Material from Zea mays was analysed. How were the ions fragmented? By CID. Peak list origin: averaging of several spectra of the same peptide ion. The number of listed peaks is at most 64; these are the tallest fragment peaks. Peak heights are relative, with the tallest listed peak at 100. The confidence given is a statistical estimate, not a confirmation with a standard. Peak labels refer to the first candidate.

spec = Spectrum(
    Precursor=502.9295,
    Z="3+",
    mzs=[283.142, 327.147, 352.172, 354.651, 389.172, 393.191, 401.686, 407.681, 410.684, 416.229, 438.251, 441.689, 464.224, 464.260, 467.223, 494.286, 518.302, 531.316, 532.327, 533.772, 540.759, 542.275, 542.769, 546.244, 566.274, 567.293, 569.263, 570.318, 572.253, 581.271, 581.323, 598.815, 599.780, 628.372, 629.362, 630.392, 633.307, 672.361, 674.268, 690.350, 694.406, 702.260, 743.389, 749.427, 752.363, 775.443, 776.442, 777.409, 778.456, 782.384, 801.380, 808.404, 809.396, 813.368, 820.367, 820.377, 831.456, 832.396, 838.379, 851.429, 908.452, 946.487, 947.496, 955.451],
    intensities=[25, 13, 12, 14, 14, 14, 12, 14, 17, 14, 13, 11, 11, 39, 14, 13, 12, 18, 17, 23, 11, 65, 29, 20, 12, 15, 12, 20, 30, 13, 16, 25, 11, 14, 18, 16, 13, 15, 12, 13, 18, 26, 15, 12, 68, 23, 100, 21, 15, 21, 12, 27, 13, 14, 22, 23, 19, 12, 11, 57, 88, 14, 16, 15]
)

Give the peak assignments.
mz,ion
494.29,y4
581.32,y5
694.41,y6
831.46,y7
416.23,y7++
946.49,y8
542.28,y9++
598.82,y10++
672.36,y11++
813.37,b6
533.77,y9-NH3++
908.45,b7-H2O
572.25,b9-NH3++
283.14,a2
542.77,y9++ 13C
947.50,y8 13C

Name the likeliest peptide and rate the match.
YFIHN[+0.9840]HLSFTVK [high]

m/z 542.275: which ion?
The identity of the m/z 542.275 peak is y9++: the last 9 residues (HNHLSFTVK), charge 2+.